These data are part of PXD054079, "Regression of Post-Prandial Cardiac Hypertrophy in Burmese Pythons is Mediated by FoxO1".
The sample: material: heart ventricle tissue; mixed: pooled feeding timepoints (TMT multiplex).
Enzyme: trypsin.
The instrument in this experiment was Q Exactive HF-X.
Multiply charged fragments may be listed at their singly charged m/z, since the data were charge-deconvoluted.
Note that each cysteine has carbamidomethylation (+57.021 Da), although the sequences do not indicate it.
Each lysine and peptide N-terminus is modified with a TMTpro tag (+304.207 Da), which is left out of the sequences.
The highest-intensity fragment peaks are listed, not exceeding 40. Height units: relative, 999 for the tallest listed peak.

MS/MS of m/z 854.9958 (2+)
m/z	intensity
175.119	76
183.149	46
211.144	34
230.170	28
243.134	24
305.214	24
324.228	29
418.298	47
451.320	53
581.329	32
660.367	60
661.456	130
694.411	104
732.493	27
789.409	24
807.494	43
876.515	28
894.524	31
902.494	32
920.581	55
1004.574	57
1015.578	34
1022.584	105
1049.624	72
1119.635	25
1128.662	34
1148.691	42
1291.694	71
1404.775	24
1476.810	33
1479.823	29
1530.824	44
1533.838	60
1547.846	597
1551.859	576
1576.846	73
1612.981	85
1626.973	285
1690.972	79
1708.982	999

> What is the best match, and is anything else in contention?
LM[Dioxidation]LLLEVISGER
Reliability: 90%

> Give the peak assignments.
precursor = 1708.982, b3 = 694.411, y1 = 175.119, b6 = 1049.624, y11 = 1291.694, y6 = 660.367, b5 = 920.581, b1 = 418.298, b4 = 807.494, b7 = 1148.691, y10 = 1128.662, y9 = 1015.578, b2 = 581.329, y8 = 902.494, intact tag = 305.214, y7 = 789.409